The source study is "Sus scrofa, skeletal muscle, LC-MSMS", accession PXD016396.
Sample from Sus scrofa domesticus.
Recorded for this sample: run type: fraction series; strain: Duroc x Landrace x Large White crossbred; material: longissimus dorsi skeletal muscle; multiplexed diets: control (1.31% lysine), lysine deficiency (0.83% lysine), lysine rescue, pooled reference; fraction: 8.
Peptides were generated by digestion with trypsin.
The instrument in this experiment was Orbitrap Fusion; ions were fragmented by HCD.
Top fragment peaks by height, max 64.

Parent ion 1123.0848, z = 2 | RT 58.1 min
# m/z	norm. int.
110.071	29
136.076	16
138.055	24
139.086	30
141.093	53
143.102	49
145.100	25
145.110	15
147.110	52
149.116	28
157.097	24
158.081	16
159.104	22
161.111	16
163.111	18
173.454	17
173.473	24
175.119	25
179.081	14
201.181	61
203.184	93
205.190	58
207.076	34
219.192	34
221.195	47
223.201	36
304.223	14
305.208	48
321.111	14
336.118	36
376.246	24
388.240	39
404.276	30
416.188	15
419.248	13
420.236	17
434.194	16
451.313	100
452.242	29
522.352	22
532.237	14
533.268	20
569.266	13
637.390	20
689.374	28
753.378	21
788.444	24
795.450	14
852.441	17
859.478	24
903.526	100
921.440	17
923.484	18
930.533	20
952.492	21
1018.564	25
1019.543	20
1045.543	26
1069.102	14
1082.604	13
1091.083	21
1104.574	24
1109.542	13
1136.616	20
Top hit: [iTRAQ8plex]-M[Oxidation]ATEVAADALGEEWK[iTRAQ8plex]
Match confidence: 90%
Molecular formula: C84[13C]14H157N23[15N]2O32S; Share of listed intensity explained: 24%; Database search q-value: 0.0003; Observed mass: 2244.155 Da
Annotated peaks: {"451.313": "y1", "305.208": "intact tag", "452.242": "b1", "689.374": "b4-CH4SO", "1045.543": "b8-CH4SO", "788.444": "b5-CH4SO", "859.478": "b6-CH4SO", "753.378": "b4", "952.492": "y5", "1091.083": "prec-CH4SO²⁺", "637.390": "y2", "1136.616": "y7", "923.484": "b6", "852.441": "b5", "1109.542": "b8"}